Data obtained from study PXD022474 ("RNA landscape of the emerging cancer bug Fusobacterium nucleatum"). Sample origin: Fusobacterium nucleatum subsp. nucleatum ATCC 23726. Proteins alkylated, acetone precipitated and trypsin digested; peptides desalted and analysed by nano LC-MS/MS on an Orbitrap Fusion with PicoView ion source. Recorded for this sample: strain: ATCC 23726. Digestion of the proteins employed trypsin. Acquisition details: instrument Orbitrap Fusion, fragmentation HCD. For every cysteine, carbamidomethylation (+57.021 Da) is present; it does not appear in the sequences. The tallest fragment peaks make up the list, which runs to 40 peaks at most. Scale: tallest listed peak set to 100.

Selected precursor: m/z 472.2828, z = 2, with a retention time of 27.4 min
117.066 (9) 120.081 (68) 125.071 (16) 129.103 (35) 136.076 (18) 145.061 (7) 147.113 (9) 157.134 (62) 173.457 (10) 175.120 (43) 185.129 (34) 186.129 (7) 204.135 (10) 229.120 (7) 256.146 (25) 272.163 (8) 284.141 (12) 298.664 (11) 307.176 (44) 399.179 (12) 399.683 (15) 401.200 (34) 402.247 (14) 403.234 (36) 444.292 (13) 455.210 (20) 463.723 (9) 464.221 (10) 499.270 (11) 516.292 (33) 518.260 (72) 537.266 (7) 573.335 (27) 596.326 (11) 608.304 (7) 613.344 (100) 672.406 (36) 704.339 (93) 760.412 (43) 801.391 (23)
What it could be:
#1 TGIVEVIGR - fairly confident, 90%
Mods: none
Monoisotopic mass: 942.5498 Da
Precursor error: +1.3 ppm
Share of listed intensity explained: 12%
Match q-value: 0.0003
Source protein: Enolase (eno, Q8RI55)
Position in protein: 2-10
Organism: Fusobacterium nucleatum
Observed mass: 942.551 Da
Order not fixed by the main ion series: T1-I3, V6-G8
Fragment annotation: 175.120 y(1); 272.163 b(3); 444.292 y(4); 573.335 y(5); 672.406 y(6)
Apparently also in the isolation window: GSPWDLDR (2+, m/z 473.23): 145.061 b(2); 403.234 y(3); 518.260 y(4); 704.339 y(5); 801.391 y(6)